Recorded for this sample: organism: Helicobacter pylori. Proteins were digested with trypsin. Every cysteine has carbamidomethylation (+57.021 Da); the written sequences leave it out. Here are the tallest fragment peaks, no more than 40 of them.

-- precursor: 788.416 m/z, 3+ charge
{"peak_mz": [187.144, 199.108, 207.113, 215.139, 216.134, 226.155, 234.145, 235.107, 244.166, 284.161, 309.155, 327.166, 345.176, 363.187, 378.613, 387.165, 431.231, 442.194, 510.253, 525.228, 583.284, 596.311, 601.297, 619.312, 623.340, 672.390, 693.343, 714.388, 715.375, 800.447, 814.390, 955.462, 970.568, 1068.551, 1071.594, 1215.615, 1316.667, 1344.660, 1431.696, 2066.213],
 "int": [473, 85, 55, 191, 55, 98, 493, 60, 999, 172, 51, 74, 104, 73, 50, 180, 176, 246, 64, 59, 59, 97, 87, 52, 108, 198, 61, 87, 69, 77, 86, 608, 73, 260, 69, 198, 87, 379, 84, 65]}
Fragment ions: y2 (244.166), y6 (672.390), y7 (800.447), y9 (970.568), y10 (1071.594), b2 (215.139), y2-H2O (226.155), b3-H2O (284.161), b4-H2O (431.231), b6-H2O (619.312), a2 (187.144), int. PTQ-H2O (309.155), int. PTQ (327.166), int. PTQD (442.194)
Possible identities: {"TLSFSTIPTQDTTGIQSDLIPK": 0.90}
Observed mass: 2362.226 Da
Order not shown by the fragments: T1-L2, S3-T12, G14-I15, S17-I20, P21-K22